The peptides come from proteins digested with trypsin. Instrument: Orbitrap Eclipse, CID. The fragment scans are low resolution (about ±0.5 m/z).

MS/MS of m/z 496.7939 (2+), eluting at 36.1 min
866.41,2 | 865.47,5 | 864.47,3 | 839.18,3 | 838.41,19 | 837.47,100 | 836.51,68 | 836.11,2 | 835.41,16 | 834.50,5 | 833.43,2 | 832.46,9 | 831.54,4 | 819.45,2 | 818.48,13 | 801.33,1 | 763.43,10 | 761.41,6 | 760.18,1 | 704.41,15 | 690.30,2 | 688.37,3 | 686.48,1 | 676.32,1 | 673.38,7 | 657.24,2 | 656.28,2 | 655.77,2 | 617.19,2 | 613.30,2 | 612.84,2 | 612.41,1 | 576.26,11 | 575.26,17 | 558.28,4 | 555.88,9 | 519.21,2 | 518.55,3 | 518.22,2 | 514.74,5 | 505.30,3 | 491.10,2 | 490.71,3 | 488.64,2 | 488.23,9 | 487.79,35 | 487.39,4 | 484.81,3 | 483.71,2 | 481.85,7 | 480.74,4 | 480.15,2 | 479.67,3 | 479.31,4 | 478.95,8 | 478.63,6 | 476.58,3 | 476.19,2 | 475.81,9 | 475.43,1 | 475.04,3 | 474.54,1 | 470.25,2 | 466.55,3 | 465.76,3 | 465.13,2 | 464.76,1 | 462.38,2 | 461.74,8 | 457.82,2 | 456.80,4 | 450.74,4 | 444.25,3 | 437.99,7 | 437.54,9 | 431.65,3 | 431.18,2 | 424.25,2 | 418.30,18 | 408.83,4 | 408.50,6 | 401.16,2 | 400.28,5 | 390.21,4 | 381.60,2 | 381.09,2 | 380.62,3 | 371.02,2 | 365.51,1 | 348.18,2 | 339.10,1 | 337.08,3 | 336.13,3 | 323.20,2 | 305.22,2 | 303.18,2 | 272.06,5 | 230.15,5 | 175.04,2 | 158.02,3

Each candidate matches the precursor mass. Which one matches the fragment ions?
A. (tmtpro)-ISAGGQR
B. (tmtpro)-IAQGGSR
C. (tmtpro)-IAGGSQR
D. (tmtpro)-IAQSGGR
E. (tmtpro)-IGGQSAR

Best fit: A
The b and y ion matches total 9 for A, 5 for B, 7 for C, 7 for D and 7 for E.

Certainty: good
Fragment assignments:
158.02 y1-NH3+
175.04 y1+
390.21 a1+
418.30 b1+
487.39 b2-H2O+
487.79 prec-H2O++
488.23 y5+
505.30 b2+
575.26 y6+
818.48 b6+
819.45 b6+ isotope